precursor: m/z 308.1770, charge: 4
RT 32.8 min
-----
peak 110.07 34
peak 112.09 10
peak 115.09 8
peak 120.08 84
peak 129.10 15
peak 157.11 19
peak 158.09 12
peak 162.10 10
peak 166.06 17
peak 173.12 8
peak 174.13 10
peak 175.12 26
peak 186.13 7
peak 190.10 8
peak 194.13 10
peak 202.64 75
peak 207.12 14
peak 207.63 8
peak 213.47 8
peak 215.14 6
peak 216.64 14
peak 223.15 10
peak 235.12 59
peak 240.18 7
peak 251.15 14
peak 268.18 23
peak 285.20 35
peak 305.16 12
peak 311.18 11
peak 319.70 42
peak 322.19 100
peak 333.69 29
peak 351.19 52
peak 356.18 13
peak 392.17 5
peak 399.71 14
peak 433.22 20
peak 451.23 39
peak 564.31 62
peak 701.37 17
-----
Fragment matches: 175.12 -> y1, 322.19 -> y2, 451.23 -> y3, 564.31 -> y4, 701.37 -> y5, 351.19 -> y5(2+), 399.71 -> y6(2+), 285.20 -> b2, 216.64 -> b3(2+), 333.69 -> b5(2+), 157.11 -> y1-H2O, 158.09 -> y1-NH3, 305.16 -> y2-NH3, 433.22 -> y3-H2O, 268.18 -> b2-NH3, 207.63 -> b3-H2O(2+), 207.12 -> internal PH-CO, 223.15 -> internal HL-CO, 235.12 -> internal PH, 251.15 -> internal HL, 110.07 -> imm(H), 112.09 -> imm(R-NH3), 120.08 -> imm(F)
Shortlist: {"RKFPHLEFR": 0.99}
Precursor error: -3.3 ppm
Matched intensity: 73%
Protein's organism: Homo sapiens
Measured neutral mass: 1228.679 Da
Residues whose order the peaks leave open: R1-K2

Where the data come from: The sample was prepared from Homo sapiens. Fragmentation | HCD.